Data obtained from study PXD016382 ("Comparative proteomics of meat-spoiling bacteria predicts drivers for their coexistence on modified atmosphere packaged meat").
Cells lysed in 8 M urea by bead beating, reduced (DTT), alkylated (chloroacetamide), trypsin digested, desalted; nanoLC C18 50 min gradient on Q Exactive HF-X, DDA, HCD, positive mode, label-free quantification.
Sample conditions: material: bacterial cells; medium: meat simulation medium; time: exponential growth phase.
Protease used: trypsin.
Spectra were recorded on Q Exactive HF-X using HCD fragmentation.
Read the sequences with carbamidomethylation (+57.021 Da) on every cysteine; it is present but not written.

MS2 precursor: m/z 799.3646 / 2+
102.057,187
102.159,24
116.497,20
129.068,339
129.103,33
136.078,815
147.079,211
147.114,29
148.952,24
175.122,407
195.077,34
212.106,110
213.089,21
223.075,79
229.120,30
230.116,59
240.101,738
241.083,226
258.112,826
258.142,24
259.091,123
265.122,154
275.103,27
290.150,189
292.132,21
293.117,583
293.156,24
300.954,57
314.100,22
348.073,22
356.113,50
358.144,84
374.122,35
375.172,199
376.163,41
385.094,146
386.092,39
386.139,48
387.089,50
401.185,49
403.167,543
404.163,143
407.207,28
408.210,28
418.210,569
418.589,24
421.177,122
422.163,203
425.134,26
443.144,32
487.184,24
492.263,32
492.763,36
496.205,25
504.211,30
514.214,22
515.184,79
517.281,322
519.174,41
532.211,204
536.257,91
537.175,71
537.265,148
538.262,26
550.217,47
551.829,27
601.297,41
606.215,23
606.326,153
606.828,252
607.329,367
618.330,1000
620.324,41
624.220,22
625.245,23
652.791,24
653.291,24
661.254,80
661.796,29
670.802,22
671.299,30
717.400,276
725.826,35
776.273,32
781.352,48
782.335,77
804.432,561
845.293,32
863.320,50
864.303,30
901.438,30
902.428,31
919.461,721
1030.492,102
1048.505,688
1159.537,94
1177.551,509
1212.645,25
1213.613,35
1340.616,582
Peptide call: EQYEEDSVTVQDR (0.99)
Matched intensity: 73% | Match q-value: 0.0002 | Residues the ladder does not order: E1-Q2
Assignments: y5 (618.330), b2 (258.112), Imm-Y (136.078), b2-18 (240.101), y8 (919.461), y9 (1048.505), int(YE) (293.117), y11 (1340.616), y3 (418.210), y7 (804.432), b3-18 (403.167), y10 (1177.551), y1 (175.122), y4 (517.281), y6 (717.400), b2-17 (241.083), b4-18 (532.211), int(YEE) (422.163), y2 (290.150), a1 (102.057), int(YE-28) (265.122), b3 (421.177), y9-18 (1030.492), y10-18 (1159.537), b5-18 (661.254), a2 (230.116), int(EED-18) (356.113), b7-18 (863.320), y3-17 (401.185), b4 (550.217), y5-17 (601.297), int(EED) (374.122), y8-17 (902.428), b7-17 (864.303), int(QY) (292.132)